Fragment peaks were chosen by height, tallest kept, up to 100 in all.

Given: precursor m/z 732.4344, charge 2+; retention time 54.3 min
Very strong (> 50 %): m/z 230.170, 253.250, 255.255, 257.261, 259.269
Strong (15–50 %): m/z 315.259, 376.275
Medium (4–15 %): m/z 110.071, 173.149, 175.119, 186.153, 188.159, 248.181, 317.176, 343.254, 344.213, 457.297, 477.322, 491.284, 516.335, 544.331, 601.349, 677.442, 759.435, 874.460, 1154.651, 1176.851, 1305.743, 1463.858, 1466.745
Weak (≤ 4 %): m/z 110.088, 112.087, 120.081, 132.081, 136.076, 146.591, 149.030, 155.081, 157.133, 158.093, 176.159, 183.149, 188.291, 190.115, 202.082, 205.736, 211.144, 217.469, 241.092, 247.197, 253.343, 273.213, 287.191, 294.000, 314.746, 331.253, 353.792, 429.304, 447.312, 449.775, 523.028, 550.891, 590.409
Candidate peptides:
1. [+229.1629]-INSGWSITK[+229.1629], confident, 99%
Elemental formula: C61[13C]8H112N14[15N]2O18
Error: -0.5 ppm
Share of listed intensity explained: 30%
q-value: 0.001
Protein match: FAS1 domain-containing protein (KIW84_020073, A0A9D4Y829)
Position in protein: 162-170
Species: Pisum sativum
Fragment ions: 230.170 [tag ion] | 315.259 [a1] | 343.254 [b1] | 376.275 [y1] | 429.304 [a2] | 457.297 [b2] | 477.322 [y2] | 516.335 [a3] | 544.331 [b3] | 590.409 [y3] | 601.349 [b4] | 677.442 [y4] | 874.460 [b6] | 1463.858 [precursor]

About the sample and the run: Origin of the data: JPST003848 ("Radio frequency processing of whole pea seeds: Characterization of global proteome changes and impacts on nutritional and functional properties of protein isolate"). Organism of origin: Lathyrus oleraceus subsp. oleraceus. Conditions of this sample: material: seed protein isolate. Protease used: trypsin. Mass spectrometer used: Q Exactive.